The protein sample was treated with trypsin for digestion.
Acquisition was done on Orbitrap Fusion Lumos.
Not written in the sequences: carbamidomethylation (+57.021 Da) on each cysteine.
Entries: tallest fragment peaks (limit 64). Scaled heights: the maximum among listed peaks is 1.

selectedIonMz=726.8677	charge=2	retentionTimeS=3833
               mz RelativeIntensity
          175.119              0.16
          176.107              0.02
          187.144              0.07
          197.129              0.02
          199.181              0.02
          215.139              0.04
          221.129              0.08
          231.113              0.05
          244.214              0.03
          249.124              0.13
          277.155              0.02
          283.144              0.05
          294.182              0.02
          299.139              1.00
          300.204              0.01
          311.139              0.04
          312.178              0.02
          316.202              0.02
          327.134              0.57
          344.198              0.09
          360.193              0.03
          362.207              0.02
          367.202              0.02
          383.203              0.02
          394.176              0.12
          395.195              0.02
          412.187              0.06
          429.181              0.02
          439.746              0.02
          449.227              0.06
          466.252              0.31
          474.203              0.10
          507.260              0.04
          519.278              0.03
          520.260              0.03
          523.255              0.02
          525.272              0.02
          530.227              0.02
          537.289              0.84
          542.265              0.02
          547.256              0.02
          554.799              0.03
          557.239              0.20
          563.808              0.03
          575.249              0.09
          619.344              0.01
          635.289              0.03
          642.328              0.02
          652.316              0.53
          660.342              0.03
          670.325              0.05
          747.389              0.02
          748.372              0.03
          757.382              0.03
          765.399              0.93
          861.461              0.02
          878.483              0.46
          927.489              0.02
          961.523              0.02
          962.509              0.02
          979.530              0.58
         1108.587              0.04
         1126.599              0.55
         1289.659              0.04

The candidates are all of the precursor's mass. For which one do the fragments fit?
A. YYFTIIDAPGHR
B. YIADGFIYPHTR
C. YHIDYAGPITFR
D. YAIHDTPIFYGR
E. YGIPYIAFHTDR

Answer: A

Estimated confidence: confident
Ion assignments: y1 at 175.119 | y2 at 312.178 | y4 at 466.252 | y5 at 537.289 | y6 at 652.316 | y7 at 765.399 | y7^2 at 383.203 | y8 at 878.483 | y8^2 at 439.746 | y9 at 979.530 | y10 at 1126.599 | y10^2 at 563.808 | y11 at 1289.659 | b2 at 327.134 | b3 at 474.203 | b4 at 575.249 | y4-NH3 at 449.227 | y5-NH3 at 520.260 | y6-NH3 at 635.289 | y7-H2O at 747.389 | y7-NH3 at 748.372 | y8-NH3 at 861.461 | y9-H2O at 961.523 | y9-NH3 at 962.509 | y10-H2O at 1108.587 | y10-H2O^2 at 554.799 | b4-H2O at 557.239 | b5-H2O at 670.325 | a2 at 299.139 | a4 at 547.256 | internal-TI-CO at 187.144 | internal-TI-H2O at 197.129 | internal-TI at 215.139 | internal-FT-CO at 221.129 | internal-FT-H2O at 231.113 | internal-FT at 249.124 | internal-YF-CO at 283.144 | internal-YF at 311.139 | internal-FTI-H2O at 344.198 | internal-FTI at 362.207 | internal-YFT-H2O at 394.176 | internal-YFT at 412.187 | internal-YFTI at 525.272